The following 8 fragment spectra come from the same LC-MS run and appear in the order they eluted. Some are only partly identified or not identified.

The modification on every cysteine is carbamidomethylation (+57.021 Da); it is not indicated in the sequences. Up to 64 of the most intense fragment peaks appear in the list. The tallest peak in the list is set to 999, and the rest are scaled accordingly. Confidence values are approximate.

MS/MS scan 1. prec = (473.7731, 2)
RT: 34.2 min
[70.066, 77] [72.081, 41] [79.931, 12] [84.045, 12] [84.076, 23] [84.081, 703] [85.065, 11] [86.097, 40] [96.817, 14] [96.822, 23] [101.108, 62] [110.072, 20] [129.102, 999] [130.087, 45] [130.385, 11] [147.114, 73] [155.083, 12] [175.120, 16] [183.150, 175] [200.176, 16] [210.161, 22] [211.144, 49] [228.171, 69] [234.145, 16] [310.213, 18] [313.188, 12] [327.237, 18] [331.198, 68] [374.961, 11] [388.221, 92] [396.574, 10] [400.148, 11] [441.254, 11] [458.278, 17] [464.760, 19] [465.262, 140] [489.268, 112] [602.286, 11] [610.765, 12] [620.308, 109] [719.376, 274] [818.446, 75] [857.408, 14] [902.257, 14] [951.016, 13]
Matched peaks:
y1: 147.114
y2: 234.145
y3: 331.198
y4: 388.221
y5: 489.268
y6: 620.308
y7: 719.376
y8: 818.446
b2: 228.171
b3: 327.237
b4: 458.278
y1-H2O: 129.102
y1-NH3: 130.087
y3-H2O: 313.188
b2-H2O: 210.161
b2-NH3: 211.144
b3-NH3: 310.213
b4-NH3: 441.254
a1: 101.108
a2: 200.176
prec-NH3²⁺: 465.262
int. GP: 155.083
immonium P: 70.066
immonium V: 72.081
immonium K-NH3: 84.081
Top candidate: KVVMTGPSK, 99%
Modifications: none; Cleavages seen: 8 of 8; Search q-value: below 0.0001

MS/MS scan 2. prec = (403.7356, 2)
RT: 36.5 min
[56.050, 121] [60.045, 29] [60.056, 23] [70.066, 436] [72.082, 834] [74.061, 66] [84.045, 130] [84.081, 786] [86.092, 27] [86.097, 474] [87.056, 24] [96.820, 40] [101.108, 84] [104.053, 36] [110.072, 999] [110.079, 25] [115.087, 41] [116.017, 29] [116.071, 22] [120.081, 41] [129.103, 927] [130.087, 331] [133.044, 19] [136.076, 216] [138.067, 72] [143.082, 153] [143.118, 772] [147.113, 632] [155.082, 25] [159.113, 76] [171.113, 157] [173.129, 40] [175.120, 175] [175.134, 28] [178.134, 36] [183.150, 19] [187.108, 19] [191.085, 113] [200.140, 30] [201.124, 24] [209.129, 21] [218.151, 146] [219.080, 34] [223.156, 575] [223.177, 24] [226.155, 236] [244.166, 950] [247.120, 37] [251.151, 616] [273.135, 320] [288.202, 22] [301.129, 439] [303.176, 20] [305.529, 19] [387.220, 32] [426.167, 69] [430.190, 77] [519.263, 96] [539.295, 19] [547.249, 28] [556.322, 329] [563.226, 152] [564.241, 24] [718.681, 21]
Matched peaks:
y1: 175.120
y2: 303.176
y5: 556.322
b2: 251.151
y5-NH3: 539.295
a2: 223.156
immonium P: 70.066
immonium V: 72.082
immonium Q-NH3: 84.045
immonium L/I: 86.097
immonium H: 110.072
Top candidate: HLPVGQR, 80%; or none of these, 20%

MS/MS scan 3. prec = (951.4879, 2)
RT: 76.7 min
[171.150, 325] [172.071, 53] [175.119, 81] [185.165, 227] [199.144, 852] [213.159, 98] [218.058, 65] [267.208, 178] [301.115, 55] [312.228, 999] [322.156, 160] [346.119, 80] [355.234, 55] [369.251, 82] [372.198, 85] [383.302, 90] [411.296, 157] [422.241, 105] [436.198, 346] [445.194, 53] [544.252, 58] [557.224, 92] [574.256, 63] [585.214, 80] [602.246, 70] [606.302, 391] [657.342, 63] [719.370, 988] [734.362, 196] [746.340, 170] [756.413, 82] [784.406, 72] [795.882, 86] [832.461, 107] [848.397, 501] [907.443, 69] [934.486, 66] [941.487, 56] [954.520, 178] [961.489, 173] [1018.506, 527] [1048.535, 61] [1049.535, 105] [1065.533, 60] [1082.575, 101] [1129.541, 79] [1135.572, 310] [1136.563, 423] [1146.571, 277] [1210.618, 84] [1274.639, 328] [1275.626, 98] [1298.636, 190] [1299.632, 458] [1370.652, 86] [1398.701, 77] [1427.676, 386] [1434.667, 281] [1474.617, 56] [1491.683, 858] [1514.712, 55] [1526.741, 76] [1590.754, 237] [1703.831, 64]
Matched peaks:
y1: 175.119
y2: 322.156
y3: 436.198
y5: 606.302
y6: 734.362
y7: 848.397
y8: 961.489
y9: 1018.506
y10: 1146.571
y12: 1274.639
y13: 1434.667
y14: 1491.683
y14²⁺: 746.340
y15: 1590.754
y15²⁺: 795.882
y16: 1703.831
b2: 199.144
b3: 312.228
b4: 411.296
b8: 756.413
b10: 941.487
y3-CH4SO: 372.198
y7-CH4SO: 784.406
y10-CH4SO: 1082.575
y10-NH3: 1129.541
y13-CH4SO: 1370.652
y14-CH4SO: 1427.676
y15-CH4SO: 1526.741
a2: 171.150
a4: 383.302
int. VI-CO: 185.165
int. VI: 213.159
int. GC: 218.058
int. GCGA: 346.119
int. VIVG: 369.251
Top candidate: VVIVGCGAQGLNQGLNM(ox)R, 99%
Modifications: oxidation on M17; Cleavages seen: 14 of 17; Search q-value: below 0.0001
Looks chimeric with: GNESDVYSSEIPAEFQK (2+), giving b2 172.071, b3 301.115, y3 422.241, b6 602.246, y6 719.370, y7 832.461, y9 1048.535, y11 1298.636

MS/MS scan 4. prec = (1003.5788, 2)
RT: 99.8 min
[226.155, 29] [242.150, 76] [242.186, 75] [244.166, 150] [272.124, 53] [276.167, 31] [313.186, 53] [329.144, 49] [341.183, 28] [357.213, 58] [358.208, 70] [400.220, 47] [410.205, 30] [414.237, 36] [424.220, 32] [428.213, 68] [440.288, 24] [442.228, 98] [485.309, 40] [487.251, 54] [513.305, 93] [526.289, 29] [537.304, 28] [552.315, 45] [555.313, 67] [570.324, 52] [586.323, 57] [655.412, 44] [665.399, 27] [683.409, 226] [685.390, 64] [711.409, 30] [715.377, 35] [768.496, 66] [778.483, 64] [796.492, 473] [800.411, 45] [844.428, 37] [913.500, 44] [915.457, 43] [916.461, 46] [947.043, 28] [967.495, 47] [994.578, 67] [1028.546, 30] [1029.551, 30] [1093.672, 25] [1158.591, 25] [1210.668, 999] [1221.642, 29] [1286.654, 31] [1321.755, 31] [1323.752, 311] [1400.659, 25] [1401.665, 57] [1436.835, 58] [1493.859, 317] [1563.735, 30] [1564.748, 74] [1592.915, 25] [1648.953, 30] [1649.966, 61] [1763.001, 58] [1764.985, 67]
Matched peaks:
y2: 244.166
y3: 358.208
y4: 487.251
y5: 586.323
y6: 685.390
y7: 800.411
y8: 913.500
y11: 1210.668
y12: 1323.752
y13: 1436.835
y14: 1493.859
y15: 1592.915
y17: 1764.985
y18²⁺: 947.043
b2: 242.186
b3: 357.213
b4: 414.237
b5: 513.305
b6: 570.324
b7: 683.409
b8: 796.492
b11: 1093.672
b16: 1648.953
b17: 1763.001
y2-H2O: 226.155
y3-NH3: 341.183
b6-H2O: 552.315
b7-H2O: 665.399
b8-H2O: 778.483
a5: 485.309
a7: 655.412
a8: 768.496
int. DGV: 272.124
int. DGVG: 329.144
int. KDGV: 400.220
int. VVEN: 442.228
int. PTVLD: 526.289
Top candidate: LKDGVGLLPTVLDVVENPK, 99%
Modifications: none; Cleavages seen: 15 of 18; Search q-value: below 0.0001

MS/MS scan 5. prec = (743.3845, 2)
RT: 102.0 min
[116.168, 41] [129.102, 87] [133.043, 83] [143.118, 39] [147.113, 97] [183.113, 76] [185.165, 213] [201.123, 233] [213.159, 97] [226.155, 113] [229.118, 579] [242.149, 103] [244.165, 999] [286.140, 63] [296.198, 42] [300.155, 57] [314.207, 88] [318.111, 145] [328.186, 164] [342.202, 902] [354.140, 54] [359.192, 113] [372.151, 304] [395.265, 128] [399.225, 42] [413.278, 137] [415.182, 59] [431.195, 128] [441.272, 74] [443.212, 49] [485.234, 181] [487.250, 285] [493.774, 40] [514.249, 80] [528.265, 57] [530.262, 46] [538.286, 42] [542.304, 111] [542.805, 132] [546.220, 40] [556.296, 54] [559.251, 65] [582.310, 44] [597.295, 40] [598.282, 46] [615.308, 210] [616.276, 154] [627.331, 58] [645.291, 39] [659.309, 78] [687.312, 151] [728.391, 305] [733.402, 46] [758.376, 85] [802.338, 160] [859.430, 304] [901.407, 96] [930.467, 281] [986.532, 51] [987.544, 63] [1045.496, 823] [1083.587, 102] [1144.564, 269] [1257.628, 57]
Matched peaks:
y1: 147.113
y2: 244.165
y3: 359.192
y5: 487.250
y6: 615.308
y7: 728.391
y8: 859.430
y9: 930.467
y10: 1045.496
y11: 1144.564
b2: 229.118
b3: 342.202
b4: 441.272
b5: 556.296
b6: 627.331
b7: 758.376
y1-H2O: 129.102
y2-H2O: 226.155
y6-H2O: 597.295
y6-NH3: 598.282
y10-H2O²⁺: 514.249
b5-H2O: 538.286
a2: 201.123
a3: 314.207
a4: 413.278
int. LV-CO: 185.165
int. LV: 213.159
int. IQ: 242.149
int. VDA: 286.140
int. DAM: 318.111
int. DLV: 328.186
int. QGAD: 372.151
int. LVDA: 399.225
int. DAMI: 431.195
int. DLVD: 443.212
Top candidate: LDLVDAMIQGADPK, 99%
Modifications: none; Cleavages seen: 11 of 13; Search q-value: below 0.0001

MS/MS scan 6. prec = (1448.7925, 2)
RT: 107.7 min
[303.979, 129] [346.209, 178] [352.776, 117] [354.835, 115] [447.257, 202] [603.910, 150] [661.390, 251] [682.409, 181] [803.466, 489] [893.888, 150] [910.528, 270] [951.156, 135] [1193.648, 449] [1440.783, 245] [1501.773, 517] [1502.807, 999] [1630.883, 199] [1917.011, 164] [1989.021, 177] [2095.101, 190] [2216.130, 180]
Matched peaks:
y4: 346.209
y5: 447.257
y7: 661.390
y9: 803.466
b7: 682.409
b9: 910.528
Top candidate: LVLADGLIDASAQKPEMIIDAATLTGAAK, 90%
Modifications: none; Cleavages seen: 6 of 28; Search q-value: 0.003

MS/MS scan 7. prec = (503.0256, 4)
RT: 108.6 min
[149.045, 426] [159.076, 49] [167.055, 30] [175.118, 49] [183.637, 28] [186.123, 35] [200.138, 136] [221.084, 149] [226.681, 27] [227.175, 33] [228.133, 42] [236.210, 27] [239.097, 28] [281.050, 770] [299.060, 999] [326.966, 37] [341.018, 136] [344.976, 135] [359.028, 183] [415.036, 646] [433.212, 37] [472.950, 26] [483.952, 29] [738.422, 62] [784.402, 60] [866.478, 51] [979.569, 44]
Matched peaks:
y1: 175.118
y6: 738.422
y7: 866.478
y8: 979.569
b2: 228.133
a2: 200.138
Top candidate: NIYTDPLNVLQAELLHR, 90%
Modifications: none; Cleavages seen: 5 of 16; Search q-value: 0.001

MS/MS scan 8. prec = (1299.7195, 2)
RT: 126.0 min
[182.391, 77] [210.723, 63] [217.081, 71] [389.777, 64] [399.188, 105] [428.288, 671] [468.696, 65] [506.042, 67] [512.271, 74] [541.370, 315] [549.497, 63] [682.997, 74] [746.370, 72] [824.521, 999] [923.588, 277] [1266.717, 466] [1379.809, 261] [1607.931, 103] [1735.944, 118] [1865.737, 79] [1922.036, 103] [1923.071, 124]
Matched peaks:
y4: 428.288
y5: 541.370
y8: 824.521
y9: 923.588
y12: 1266.717
y13: 1379.809
y15: 1607.931
b2: 217.081
b4-H2O: 399.188
b5-H2O: 512.271
b7-H2O: 746.370
Top candidate: SETVLFSVQDLIDEVVPSVLPAIK, 90%
Modifications: none; Cleavages seen: 8 of 23; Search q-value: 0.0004

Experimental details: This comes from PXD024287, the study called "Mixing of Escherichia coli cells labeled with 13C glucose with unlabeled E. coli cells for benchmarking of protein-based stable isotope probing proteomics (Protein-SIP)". The material is from Escherichia coli. Benchmark for protein-based stable isotope probing (Protein-SIP) algorithms. Escherichia coli was grown to near-complete labeling on M9 glucose in which 1% or 10% of the glucose was single-carbon (13C2) or fully labeled (13C1-6) 13C glucose, in triplicate cultures. Labeled cells were then mixed with unlabeled cells at fixed ratios (50% to 99% unlabeled) to test quantification of partial labeling. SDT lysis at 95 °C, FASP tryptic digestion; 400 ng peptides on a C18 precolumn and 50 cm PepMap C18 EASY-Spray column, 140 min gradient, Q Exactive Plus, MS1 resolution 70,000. Conditions of this sample: strain: K-12; material: cell pellet; medium: M9 minimal medium with glucose. Proteolysis: trypsin. How were the spectra acquired? On Q Exactive Plus, using HCD.